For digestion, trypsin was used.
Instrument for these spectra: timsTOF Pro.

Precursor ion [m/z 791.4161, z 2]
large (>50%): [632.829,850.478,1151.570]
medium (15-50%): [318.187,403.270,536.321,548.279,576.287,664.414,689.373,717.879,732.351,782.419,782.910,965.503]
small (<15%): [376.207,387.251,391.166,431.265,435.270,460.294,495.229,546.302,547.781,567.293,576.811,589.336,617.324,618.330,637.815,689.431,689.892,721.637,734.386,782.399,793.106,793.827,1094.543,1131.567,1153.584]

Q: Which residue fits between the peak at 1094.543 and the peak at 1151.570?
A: The two peaks differ by 57.027; this matches glycine (G), residue mass 57.021.

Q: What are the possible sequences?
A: FGLLGEDGEKTFLR
How sure: 99%

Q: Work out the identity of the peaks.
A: 318.187 is b3 | 403.270 is a4 | 431.265 is b4 | 435.270 is y3 | 536.321 is y4 | 547.781 is y9^2 | 576.287 is y10^2 | 589.336 is a6 | 617.324 is b6 | 632.829 is y11^2 | 664.414 is y5 | 689.373 is y12^2 | 717.879 is y13^2 | 732.351 is b7 | 782.419 is prec-H2O^2 | 782.910 is prec-NH3^2 | 850.478 is y7 | 965.503 is y8 | 1094.543 is y9 | 1151.570 is y10

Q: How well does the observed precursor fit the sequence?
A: Expected m/z 791.4172; deviation -1.4 ppm.

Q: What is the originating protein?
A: Complement C4 (C4, P01030), residues 283 to 296 (not unique: other genes encoding it, 1).